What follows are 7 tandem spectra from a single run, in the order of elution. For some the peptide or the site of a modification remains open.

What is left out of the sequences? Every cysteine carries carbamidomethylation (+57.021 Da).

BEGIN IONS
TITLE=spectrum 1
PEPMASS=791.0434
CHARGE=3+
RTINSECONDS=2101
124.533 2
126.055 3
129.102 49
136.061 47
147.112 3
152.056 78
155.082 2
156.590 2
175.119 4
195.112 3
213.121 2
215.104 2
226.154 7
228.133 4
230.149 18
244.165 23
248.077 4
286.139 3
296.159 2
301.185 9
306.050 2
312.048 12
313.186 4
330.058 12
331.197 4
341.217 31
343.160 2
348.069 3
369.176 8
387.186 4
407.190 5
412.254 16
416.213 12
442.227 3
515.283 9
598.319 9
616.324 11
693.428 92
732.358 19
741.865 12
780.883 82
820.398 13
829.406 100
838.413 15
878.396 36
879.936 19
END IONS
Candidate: TKADVTPPPDGSTTHNLEVS[Phospho]PK
Estimated confidence: highly likely
Lower-ranked matches: TKADVTPPPDGSTT[Phospho]HNLEVSPK (less likely)
These differ only in where the modification sits.
Elemental formula: C98H160N27O39P
Precursor mass error: -0.9 ppm
Matched intensity: 56%
From protein: Zinc finger protein 217 (ZNF217, O75362)
Residues whose order the peaks leave open: T1-K2, P7-S20
Assignments (top candidate): y(1)-H2O (129.102), y(1) (147.112), internal PP (195.112), b(2)-NH3 (213.121), y(2)-H2O (226.154), internal NL (228.133), b(2) (230.149), y(2) (244.165), internal ADV (286.139), internal TPP (296.159), b(3) (301.185), y(3)-H3PO4 (313.186), internal ADVT (387.186), internal PPPD (407.190), y(4)-H3PO4 (412.254), b(4) (416.213), b(5) (515.283), b(6)-H2O (598.319), b(6) (616.324), y(14)-H3PO4^2 (732.358), y(15)-H3PO4^2 (780.883), y(16)-H3PO4^2 (829.406), y(16)^2 (878.396), y(17)-H3PO4^2 (879.936)

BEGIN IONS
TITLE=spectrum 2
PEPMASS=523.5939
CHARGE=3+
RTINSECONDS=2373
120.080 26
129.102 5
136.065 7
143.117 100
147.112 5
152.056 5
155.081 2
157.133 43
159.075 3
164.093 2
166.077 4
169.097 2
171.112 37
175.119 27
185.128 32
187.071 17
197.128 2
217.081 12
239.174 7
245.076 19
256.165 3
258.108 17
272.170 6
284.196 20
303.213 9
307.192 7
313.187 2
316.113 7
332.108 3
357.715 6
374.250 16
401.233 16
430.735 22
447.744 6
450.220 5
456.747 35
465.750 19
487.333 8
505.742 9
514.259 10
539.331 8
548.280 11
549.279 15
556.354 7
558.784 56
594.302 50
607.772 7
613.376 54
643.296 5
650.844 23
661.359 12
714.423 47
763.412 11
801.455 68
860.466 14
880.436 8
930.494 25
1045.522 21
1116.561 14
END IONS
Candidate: GILAADESTGS[Phospho]IAKR
Estimated confidence: almost certain
Lower-ranked matches: n/a
Elemental formula: C62H110N19O26P
Precursor mass error: -0.5 ppm
Matched intensity: 77%
From protein: Fructose-bisphosphate aldolase A (ALDOA, P04075)
Residues whose order the peaks leave open: G1-I2, A5-E7, S8-S11
Assignments: a(2) (143.117), internal LA-CO (157.133), internal TG (159.075), b(2) (171.112), y(1) (175.119), internal LA (185.128), internal AD (187.071), internal ES (217.081), internal DE (245.076), internal LAA (256.165), internal AAD (258.108), b(3) (284.196), y(2) (303.213), y(6)-H3PO4^2 (307.192), internal ADE (316.113), internal DES (332.108), y(7)-H3PO4^2 (357.715), y(3) (374.250), y(8)-H3PO4^2 (401.233), y(8)^2 (450.220), y(9)-H3PO4^2 (465.750), y(4) (487.333), y(5)-H3PO4 (556.354), y(11)-H3PO4^2 (558.784), y(12)-H3PO4^2 (594.302), y(11)^2 (607.772), y(6)-H3PO4 (613.376), y(12)^2 (643.296), y(13)-H3PO4^2 (650.844), y(7)-H3PO4 (714.423), y(8)-H3PO4 (801.455), y(9)-H3PO4 (930.494), y(10)-H3PO4 (1045.522), y(11)-H3PO4 (1116.561)

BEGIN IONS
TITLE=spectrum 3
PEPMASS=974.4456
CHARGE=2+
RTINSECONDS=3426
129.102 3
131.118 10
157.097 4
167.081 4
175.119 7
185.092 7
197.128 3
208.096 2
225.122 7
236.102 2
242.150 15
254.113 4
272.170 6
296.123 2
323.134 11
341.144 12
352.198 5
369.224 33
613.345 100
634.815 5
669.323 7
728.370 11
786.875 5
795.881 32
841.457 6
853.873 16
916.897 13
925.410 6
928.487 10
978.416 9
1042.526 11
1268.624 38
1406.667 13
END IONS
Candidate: LQPSSS[Phospho]PENSLDPFPPR
Estimated confidence: highly likely
Lower-ranked matches: n/a
Elemental formula: C82H127N22O31P
Precursor mass error: -0.4 ppm
Matched intensity: 75%
From protein: Ataxin-2-like protein (ATXN2L, Q8WWM7)
Residues whose order the peaks leave open: L1-Q2, P3-S6, P7-E8, P13-F14
Assignments: internal PS-CO (157.097), internal PS-H2O (167.081), y(1) (175.119), internal PS (185.092), b(2)-NH3 (225.122), b(2) (242.150), y(2) (272.170), internal PEN-H2O (323.134), internal PEN (341.144), y(3)-NH3 (352.198), y(3) (369.224), y(5) (613.345), y(11)^2 (634.815), y(12)-H3PO4^2 (669.323), y(6) (728.370), y(7) (841.457), y(15)^2 (853.873), y(8) (928.487), y(9) (1042.526), y(11) (1268.624)

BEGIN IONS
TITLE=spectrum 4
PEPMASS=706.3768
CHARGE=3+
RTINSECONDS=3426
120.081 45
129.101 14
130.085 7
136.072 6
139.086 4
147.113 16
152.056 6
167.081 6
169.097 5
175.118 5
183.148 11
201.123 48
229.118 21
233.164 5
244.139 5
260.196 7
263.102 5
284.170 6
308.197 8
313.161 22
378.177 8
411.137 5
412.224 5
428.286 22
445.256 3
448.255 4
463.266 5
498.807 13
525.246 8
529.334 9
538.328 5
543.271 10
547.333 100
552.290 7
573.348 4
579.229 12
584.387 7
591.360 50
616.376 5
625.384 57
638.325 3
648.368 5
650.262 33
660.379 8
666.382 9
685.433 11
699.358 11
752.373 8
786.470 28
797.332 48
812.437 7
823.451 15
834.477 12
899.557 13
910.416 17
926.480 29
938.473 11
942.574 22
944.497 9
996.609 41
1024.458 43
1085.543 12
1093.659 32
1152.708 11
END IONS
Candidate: RSS[Phospho]PAAFINPPIGTVTPALK
Estimated confidence: highly likely
Lower-ranked matches: RS[Phospho]SPAAFINPPIGTVTPALK (less likely)
These differ only in where the modification sits.
Elemental formula: C93H154N25O29P
Precursor mass error: +0.2 ppm
Matched intensity: 63%
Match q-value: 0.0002
From protein: Polymerase delta-interacting protein 3 (POLDIP3, Q9BY77)
Residues whose order the peaks leave open: R1-S2, P4-A5, G13-V15, P17-A18
Assignments (top candidate): immonium F (120.081), y(1)-H2O (129.101), y(1)-NH3 (130.085), y(1) (147.113), internal PA (169.097), internal TV (201.123), b(2) (244.139), y(2) (260.196), internal PPI (308.197), b(3)-H3PO4 (313.161), b(3) (411.137), y(4) (428.286), y(10)^2 (498.807), y(5) (529.334), y(11)-H2O^2 (538.328), y(11)^2 (547.333), b(6)-H3PO4 (552.290), b(5) (579.229), b(6) (650.262), b(7)-H3PO4 (699.358), y(8) (786.470), b(7) (797.332), b(8)-H3PO4 (812.437), y(9) (899.557), b(8) (910.416), b(9)-H3PO4 (926.480), y(10) (996.609), b(9) (1024.458), y(11) (1093.659)

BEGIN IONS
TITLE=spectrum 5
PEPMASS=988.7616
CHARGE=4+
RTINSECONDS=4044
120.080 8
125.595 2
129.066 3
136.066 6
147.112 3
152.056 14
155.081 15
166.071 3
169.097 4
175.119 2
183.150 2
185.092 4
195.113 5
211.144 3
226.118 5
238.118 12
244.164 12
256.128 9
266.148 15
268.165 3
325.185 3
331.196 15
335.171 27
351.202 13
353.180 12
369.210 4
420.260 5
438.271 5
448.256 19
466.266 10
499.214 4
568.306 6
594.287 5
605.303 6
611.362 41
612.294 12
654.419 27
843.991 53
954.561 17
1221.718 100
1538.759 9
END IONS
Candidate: SPASSSLPAFLPTTHS[Phospho]PPGPQQPPASLPGLTAQPLLSPK
Estimated confidence: less likely
Lower-ranked matches: SPASSS[Phospho]LPAFLPTTHSPPGPQQPPASLPGLTAQPLLSPK (less likely); SPASS[Phospho]SLPAFLPTTHSPPGPQQPPASLPGLTAQPLLSPK (less likely); SPAS[Phospho]SSLPAFLPTTHSPPGPQQPPASLPGLTAQPLLSPK (less likely)
These differ only in where the modification sits.
Assignments (top candidate): immonium F (120.080), y(1) (147.112), internal PG (155.081), internal PA (169.097), internal LP-CO (183.150), b(2) (185.092), internal PP (195.113), internal LP (211.144), internal PQ (226.118), b(3)-H2O (238.118), y(2) (244.164), b(3) (256.128), internal PPA (266.148), internal LPG (268.165), y(3) (331.196), internal PPAS (353.180), internal SLPA (369.210), internal PPASL (466.266), b(6)-H2O (499.214), internal PGLTAQ (568.306), internal PPGPQQ (605.303), y(12)^2 (611.362), b(7)-H2O (612.294), y(6) (654.419), y(17)^2 (843.991), y(9) (954.561), y(12) (1221.718)

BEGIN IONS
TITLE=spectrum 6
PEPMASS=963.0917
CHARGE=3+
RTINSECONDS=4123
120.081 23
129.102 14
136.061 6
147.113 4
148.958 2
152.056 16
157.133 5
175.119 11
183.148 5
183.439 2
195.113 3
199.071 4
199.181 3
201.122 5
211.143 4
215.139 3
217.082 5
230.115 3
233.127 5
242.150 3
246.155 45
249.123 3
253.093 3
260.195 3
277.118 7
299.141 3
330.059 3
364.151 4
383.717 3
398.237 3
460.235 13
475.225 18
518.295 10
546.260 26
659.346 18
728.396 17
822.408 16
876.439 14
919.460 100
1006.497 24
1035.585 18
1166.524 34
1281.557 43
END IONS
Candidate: TKSVSSMSEFES[Phospho]LLDCSPYLAGGDAR
Estimated confidence: less likely
Lower-ranked matches: T[Phospho]KSVSSMSEFESLLDCSPYLAGGDAR (less likely); TKSVSSMS[Phospho]EFESLLDCSPYLAGGDAR (less likely); TKSVS[Phospho]SMSEFESLLDCSPYLAGGDAR (less likely)
These differ only in where the modification sits.
Assignments (top candidate): immonium F (120.081), y(1) (175.119), internal SE-H2O (199.071), internal SE (217.082), internal LAG (242.150), y(2) (246.155), internal EF-CO (249.123), internal EF (277.118), internal SEF (364.151), b(4)-H2O (398.237), y(9)^2 (460.235), y(5) (475.225), y(6) (546.260), y(7) (659.346), y(8) (822.408), y(9) (919.460), y(10) (1006.497), y(11) (1166.524), y(12) (1281.557)

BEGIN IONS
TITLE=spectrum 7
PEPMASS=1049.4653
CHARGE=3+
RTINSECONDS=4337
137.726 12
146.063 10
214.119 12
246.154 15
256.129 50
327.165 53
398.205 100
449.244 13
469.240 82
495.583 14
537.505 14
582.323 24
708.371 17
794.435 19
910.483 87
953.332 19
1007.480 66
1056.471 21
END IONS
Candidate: [Acetyl]-AAAAAALSGAGT[Phospho]PPAGGGAGGGGAGGGGS[Phospho]PPGGWAVAR
Estimated confidence: about even
Lower-ranked matches: [Acetyl]-AAAAAALS[Phospho]GAGTPPAGGGAGGGGAGGGGS[Phospho]PPGGWAVAR (less likely)
These differ only in where the modification sits.
Assignments (top candidate): internal AAA (214.119), y(2) (246.154), b(3) (256.129), b(4) (327.165), b(5) (398.205), b(6) (469.240), b(7) (582.323), b(9)-H2O (708.371), y(9) (910.483), y(26)-H3PO4^2 (1007.480), y(26)^2 (1056.471)

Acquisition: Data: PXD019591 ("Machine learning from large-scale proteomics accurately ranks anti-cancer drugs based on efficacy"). Sample source (organism): Homo sapiens. Recorded for this sample: material: cancer cell line. Protein cleavage by trypsin. For these measurements the instrument was Q Exactive Plus.